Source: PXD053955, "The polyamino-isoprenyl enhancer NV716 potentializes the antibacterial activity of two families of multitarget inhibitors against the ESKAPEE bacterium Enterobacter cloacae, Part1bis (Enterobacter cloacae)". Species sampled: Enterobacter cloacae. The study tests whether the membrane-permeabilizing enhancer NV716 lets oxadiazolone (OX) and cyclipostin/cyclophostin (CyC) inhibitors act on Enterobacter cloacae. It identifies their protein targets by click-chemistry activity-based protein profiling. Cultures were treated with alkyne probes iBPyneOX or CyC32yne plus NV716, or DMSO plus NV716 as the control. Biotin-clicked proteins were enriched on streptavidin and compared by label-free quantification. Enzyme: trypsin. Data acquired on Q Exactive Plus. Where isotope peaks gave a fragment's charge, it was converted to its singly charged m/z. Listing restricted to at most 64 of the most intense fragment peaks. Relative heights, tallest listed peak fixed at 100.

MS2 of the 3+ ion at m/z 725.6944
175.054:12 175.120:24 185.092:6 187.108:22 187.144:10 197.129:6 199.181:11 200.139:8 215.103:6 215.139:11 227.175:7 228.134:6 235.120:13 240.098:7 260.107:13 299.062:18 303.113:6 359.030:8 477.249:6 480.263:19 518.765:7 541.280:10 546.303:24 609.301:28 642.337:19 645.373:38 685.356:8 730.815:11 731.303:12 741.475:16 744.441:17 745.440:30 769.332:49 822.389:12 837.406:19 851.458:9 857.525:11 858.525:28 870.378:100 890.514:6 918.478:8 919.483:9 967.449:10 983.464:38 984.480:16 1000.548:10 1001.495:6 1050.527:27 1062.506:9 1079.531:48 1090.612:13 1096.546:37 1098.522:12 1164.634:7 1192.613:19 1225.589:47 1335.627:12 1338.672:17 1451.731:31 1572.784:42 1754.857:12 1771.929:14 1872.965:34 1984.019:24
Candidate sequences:
1. MQTAK(+43.01)PHLELLTC(+57.02)EAAYR	55%
2. (+43.01)-MQTAKPHLELLTC(+57.02)EAAYR	30%
The doubt is over which residue is modified.
Explained peaks for the leading candidate: 175.120 [y1], 187.144 [int. LT-CO], 197.129 [int. LT-H2O], 199.181 [int. LL-CO], 215.139 [int. LT], 227.175 [int. LL], 235.120 [int. PH], 260.107 [b2], 477.249 [int. PHLE], 480.263 [y4], 609.301 [y5], 769.332 [y6], 837.406 [b7], 870.378 [y7], 983.464 [y8], 1062.506 [b9-NH3], 1079.531 [b9], 1096.546 [y9], 1192.613 [b10], 1225.589 [y10], 1338.672 [y11], 1572.784 [y13]